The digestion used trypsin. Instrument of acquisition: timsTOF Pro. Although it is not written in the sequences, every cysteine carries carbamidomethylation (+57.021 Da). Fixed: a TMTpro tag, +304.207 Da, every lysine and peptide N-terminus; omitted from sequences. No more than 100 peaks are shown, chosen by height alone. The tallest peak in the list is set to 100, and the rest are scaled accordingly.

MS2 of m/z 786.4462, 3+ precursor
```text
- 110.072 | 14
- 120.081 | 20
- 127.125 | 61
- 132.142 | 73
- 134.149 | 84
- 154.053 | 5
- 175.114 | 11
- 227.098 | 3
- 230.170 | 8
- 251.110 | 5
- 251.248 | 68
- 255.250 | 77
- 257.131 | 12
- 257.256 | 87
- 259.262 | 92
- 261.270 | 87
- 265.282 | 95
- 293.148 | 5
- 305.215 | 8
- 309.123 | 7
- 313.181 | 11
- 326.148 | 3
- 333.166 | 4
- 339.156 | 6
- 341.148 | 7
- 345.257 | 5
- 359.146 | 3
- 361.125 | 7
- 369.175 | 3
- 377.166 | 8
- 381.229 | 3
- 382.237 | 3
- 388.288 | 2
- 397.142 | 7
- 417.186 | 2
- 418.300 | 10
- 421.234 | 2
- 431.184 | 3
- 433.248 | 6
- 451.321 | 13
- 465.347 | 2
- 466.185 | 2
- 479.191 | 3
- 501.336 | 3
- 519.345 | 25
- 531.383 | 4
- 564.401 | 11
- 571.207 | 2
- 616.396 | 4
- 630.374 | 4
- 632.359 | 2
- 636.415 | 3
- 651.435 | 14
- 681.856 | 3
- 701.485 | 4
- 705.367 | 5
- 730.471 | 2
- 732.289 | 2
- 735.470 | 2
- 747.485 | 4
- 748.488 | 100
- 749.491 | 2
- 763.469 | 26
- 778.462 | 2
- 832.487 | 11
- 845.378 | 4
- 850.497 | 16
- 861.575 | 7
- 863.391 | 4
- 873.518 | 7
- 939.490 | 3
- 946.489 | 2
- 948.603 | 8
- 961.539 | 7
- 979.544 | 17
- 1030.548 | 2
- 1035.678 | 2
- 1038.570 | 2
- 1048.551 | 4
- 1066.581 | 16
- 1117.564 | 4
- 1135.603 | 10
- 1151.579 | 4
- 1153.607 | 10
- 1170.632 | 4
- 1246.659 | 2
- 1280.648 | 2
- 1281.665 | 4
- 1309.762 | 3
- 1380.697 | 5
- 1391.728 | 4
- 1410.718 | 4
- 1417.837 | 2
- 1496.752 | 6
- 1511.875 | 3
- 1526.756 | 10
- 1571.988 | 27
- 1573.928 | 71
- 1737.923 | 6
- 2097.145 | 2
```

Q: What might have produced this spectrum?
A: ITPFSESSQQSLPSLK
Confidence in the match: high, 99%
Other candidates: nothing close

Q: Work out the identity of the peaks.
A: y1 (451.321), y2 (564.401), y3 (651.435), y4 (748.488), y5 (861.575), y6 (948.603), b1 (418.300), b2 (519.345), b3 (616.396), b4 (763.469), b5 (850.497), b6 (979.544), b7 (1066.581), b8 (1153.607), b9 (1281.665), b11 (1496.752), y4-H2O (730.471), b2-H2O (501.336), b5-H2O (832.487), b6-H2O (961.539), b7-H2O (1048.551), b8-H2O (1135.603), b10-H2O (1391.728), a4 (735.470), immonium F (120.081), tag ion (305.215), reporter (127.125), reporter (132.142), reporter (134.149), y4 M+1 (749.491)

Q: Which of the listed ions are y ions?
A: y1, y2, y3, y4, y5 and y6.

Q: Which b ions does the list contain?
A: b1, b2, b3, b4, b5, b6, b7, b8, b9 and b11.

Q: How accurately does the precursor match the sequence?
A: Calculation gives m/z 786.4451, hence an error of +1.4 ppm.